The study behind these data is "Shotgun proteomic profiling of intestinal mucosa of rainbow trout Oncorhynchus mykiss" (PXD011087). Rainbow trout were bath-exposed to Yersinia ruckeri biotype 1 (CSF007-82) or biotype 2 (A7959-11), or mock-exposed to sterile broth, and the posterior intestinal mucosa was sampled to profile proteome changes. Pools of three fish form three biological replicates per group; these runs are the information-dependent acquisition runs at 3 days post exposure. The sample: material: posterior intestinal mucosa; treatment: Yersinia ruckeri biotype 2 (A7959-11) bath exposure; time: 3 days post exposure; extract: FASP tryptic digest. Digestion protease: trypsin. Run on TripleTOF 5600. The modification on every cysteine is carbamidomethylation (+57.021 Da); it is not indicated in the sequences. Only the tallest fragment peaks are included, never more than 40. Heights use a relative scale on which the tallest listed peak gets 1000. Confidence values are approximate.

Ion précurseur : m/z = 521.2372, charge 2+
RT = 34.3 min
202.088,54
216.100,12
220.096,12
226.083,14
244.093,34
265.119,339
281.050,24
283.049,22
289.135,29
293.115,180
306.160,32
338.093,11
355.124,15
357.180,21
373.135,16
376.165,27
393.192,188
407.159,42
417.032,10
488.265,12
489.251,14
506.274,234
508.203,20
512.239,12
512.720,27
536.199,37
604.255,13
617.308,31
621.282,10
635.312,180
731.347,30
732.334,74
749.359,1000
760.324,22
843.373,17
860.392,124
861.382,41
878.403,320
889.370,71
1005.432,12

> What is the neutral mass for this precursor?
1040.460 Da, obtained as 2 × (m/z − 1.00728).

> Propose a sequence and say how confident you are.
YENELSMR
ID confidence: 0.99

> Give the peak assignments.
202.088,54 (?)
216.100,12 (?)
220.096,12 (?)
226.083,14 (EN-H2O internal)
244.093,34 (EN internal)
265.119,339 (a2)
281.050,24 (?)
283.049,22 (?)
289.135,29 (y2-NH3)
293.115,180 (b2)
306.160,32 (y2)
338.093,11 (?)
355.124,15 (ENE-H2O internal)
357.180,21 (NEL internal)
373.135,16 (ENE internal)
376.165,27 (y3-NH3)
393.192,188 (y3)
407.159,42 (b3)
417.032,10 (?)
488.265,12 (y4-H2O)
489.251,14 (y4-NH3)
506.274,234 (y4)
508.203,20 (a4)
512.239,12 (prec-H2O^2+)
512.720,27 (prec-NH3^2+)
536.199,37 (b4)
604.255,13 (?)
617.308,31 (y5-H2O)
621.282,10 (?)
635.312,180 (y5)
731.347,30 (y6-H2O)
732.334,74 (y6-NH3)
749.359,1000 (y6)
760.324,22 (?)
843.373,17 (?)
860.392,124 (y7-H2O)
861.382,41 (y7-NH3)
878.403,320 (y7)
889.370,71 (?)
1005.432,12 (?)

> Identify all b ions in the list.
b2, b3 and b4.

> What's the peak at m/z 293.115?
Ion b2 is the peak at m/z 293.115: the first 2 residues (YE), charge 1+.